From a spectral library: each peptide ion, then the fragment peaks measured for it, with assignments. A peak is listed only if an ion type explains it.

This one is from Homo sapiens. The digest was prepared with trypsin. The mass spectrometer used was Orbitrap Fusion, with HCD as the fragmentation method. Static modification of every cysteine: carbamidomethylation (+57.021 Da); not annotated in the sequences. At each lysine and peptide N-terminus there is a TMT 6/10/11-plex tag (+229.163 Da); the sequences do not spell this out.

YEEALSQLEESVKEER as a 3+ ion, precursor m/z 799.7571
136.0758   105 <Imm-Y> | 175.1185   607 <y1> | 216.0973   133 <internal-SQ> | 230.1696   999 <whole tag> | 259.0925   98 <internal-EE> |
304.1607   506 <y2> | 330.1291   86 <internal-EEA> | 365.2357   127 <a1> | 393.2331   212 <b1> | 433.2036   83 <y3> |
488.7856   213 <y6^2> | 522.2758   274 <b2> | 553.3055   218 <y7^2> | 623.3173   85 <a3> | 651.3171   465 <b3> |
722.3542   845 <b4> | 773.4294   95 <y4-17> | 781.9108   142 <y11^2> | 790.4506   140 <y4> | 793.7540   134 <precursor-18^3> |
835.4373   491 <b5> | 873.9747   108 <y13^2> | 904.4622   180 <b6-18> | 922.4719   282 <b6> | 959.5334   101 <y6-17> |
976.5544   198 <y6> | 1003.0070   115 <y15^2> | 1032.5125   115 <b7-18> | 1047.5632   115 <b14^2> | 1050.5264   269 <b7> |
1088.5763   110 <y7-17> | 1105.5979   203 <y7> | 1112.0643   274 <b15^2> | 1234.6418   313 <y8> | 1292.6494   88 <b9> |
1347.7207   183 <y9> | 1475.7853   87 <y10> | 1545.8102   88 <y11-17> | 1562.8151   241 <y11>
Estimated probability: 99%

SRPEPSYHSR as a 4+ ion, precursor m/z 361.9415
136.0751   999 <Imm-Y> | 157.0958   71 <internal-PS-28> | 158.0917   90 <y1-17> | 175.1184   267 <y1> | 185.0904   30 <internal-PS> |
191.1026   66 <y3-18^2> | 200.1078   255 <y3^2> | 225.0975   59 <internal-HS> | 230.1697   73 <whole tag> | 237.1546   106 <b2^2> |
244.1395   43 <y2-18> | 245.1229   74 <y2-17> | 262.1502   702 <y2> | 277.1677   32 <b3-17^2> | 285.6812   52 <b3^2> |
301.1264   20 <internal-YH> | 317.2022   27 <b1> | 350.2018   566 <b4^2> | 357.4388   27 <precursor-18^4> | 357.6873   20 <precursor-17^4> |
373.6808   36 <y6^2> | 381.1975   61 <y3-18> | 382.1812   49 <y3-17> | 398.7276   106 <b5^2> | 399.2083   355 <y3> |
433.2386   151 <b6-18^2> | 442.2441   315 <b6^2> | 456.2755   146 <b2-17> | 473.3011   23 <b2> | 523.7756   65 <b7^2> |
562.2711   80 <y4> | 631.2897   22 <y5-18> | 649.3029   91 <y5> | 682.3702   112 <b4-17> | 746.3555   48 <y6> |
855.4875   35 <a6> | 865.4675   22 <b6-18> | 883.4791   51 <b6>
Estimated probability: 99%

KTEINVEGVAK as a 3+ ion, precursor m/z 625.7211
230.1694   999 <whole tag> | 376.2751   349 <y1> | 409.2619   304 <b3^2> | 447.3131   259 <y2> | 465.8026   82 <b4^2> |
522.8246   437 <b5^2> | 546.3828   74 <y3> | 572.3586   101 <b6^2> | 603.4021   190 <y4> | 636.8790   70 <b7^2> |
665.3895   86 <b8^2> | 714.4298   43 <y5-18> | 732.4473   160 <y5> | 817.5163   38 <b3> | 831.5087   41 <y6> |
1044.6385   65 <b5>
Estimated probability: 99%

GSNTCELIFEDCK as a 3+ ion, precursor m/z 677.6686
120.0806   405 <Imm-F> | 133.0430   130 <Imm-C(cam)> | 230.1696   480 <whole tag> | 243.1345   49 <internal-EL> | 249.1231   105 <internal-FE-28> |
277.1180   56 <internal-FE> | 287.1924   31 <b1> | 290.0800   76 <internal-CE> | 374.2212   46 <b2> | 376.2749   334 <y1> |
392.1444   50 <internal-FED> | 488.2646   155 <b3> | 536.3056   435 <y2> | 561.3177   54 <a4> | 589.3160   262 <b4> |
651.3314   360 <y3> | 721.3459   69 <a5> | 749.3435   182 <b5> | 780.3745   240 <y4> | 878.3857   999 <b6> |
927.4435   390 <y5> | 963.4772   153 <a7> | 991.4713   369 <b7> | 1040.5253   72 <y6> | 1076.5621   30 <a8> |
1104.5470   51 <b8>
Estimated probability: 99%